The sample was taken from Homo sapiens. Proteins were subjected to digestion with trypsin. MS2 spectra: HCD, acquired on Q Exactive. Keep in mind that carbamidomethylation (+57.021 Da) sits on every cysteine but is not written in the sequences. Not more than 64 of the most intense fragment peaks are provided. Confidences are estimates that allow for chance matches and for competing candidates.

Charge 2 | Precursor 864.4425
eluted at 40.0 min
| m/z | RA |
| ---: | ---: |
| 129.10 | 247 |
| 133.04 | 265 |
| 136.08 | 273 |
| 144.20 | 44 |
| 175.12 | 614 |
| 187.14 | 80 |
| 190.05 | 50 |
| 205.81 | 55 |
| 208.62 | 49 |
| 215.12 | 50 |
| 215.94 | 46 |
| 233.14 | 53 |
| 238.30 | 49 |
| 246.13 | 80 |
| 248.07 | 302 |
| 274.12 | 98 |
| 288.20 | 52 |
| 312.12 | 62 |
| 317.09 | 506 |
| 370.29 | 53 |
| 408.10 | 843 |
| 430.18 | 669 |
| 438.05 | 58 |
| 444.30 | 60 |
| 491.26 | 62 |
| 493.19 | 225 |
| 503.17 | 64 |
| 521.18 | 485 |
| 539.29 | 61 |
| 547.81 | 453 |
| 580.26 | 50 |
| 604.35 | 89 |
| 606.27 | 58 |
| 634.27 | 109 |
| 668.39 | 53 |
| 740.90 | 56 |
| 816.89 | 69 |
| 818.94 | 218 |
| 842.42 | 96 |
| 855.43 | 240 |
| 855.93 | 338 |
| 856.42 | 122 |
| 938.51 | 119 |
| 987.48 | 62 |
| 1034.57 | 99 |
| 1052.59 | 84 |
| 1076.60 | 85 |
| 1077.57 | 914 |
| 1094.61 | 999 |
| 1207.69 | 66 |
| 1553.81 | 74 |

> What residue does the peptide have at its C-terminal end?
R, arginine.

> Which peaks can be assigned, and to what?
175.12 [y(1)]; 288.20 [y(2)]; 444.30 [y(3)]; 668.39 [y(5)]; 1094.61 [y(9)]; 547.81 [y(9) 2+]; 1207.69 [y(10)]; 604.35 [y(10) 2+]; 740.90 [y(12) 2+]; 248.07 [b(2)]; 408.10 [b(3)]; 521.18 [b(4)]; 634.27 [b(5)]; 1076.60 [y(9)-H2O]; 1077.57 [y(9)-NH3]; 539.29 [y(9)-NH3 2+]; 503.17 [b(4)-H2O]; 493.19 [a(4)]; 606.27 [a(5)]; 855.43 [p-H2O 2+]; 855.93 [p-NH3 2+]; 246.13 [int CL-CO]; 274.12 [int CL]; 133.04 [C(cam) immonium]

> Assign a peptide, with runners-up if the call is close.
SCCLIPQ(+0.98)TVSHRLR
P(correct): 0.90

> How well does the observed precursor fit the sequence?
The calculated m/z comes out at 864.4376, for an error of +5.6 ppm.

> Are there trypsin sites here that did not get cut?
Missed sites: 1, after R12.